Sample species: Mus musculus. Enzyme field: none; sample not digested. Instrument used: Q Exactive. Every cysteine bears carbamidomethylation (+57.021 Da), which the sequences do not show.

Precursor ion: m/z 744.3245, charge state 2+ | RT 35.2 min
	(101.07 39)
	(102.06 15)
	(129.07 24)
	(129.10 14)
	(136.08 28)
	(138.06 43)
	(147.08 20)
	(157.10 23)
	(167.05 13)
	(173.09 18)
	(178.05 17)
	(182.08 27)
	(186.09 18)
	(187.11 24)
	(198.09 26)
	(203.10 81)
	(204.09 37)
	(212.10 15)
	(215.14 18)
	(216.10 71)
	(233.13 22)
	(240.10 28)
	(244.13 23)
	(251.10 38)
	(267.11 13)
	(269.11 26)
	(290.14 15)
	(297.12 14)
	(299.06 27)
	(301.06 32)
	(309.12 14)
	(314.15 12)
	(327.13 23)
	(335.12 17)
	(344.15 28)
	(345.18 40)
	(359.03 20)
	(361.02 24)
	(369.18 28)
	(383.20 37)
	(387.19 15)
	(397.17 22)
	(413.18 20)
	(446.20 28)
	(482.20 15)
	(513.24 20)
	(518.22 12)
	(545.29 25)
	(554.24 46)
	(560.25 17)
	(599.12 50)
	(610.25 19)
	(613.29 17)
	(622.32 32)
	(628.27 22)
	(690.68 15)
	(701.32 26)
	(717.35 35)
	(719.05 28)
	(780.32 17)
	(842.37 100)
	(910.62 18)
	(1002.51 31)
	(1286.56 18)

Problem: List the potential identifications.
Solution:
* SQQSSQPYGQQSY (0.99)

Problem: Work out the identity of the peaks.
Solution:
  101.07 immonium Q
  136.08 immonium Y
  182.08 y1
  198.09 b2-H2O
  216.10 b2
  251.10 y2-H2O
  269.11 y2
  314.15 GQQ internal
  327.13 b3-NH3
  344.15 b3
  397.17 y3
  413.18 b4-H2O
  446.20 QPYG internal
  518.22 b5
  628.27 b6-H2O
  842.37 y7

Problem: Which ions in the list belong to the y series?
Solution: y1, y2, y3 and y7.

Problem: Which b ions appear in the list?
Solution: b2, b3 and b5.

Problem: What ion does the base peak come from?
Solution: For m/z 842.37, the assignment is y7: the last 7 residues (PYGQQSY), charge 1+.

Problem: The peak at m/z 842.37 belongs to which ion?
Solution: The peak at m/z 842.37 is assigned to y7, which represents the last 7 residues (PYGQQSY), charge 1+.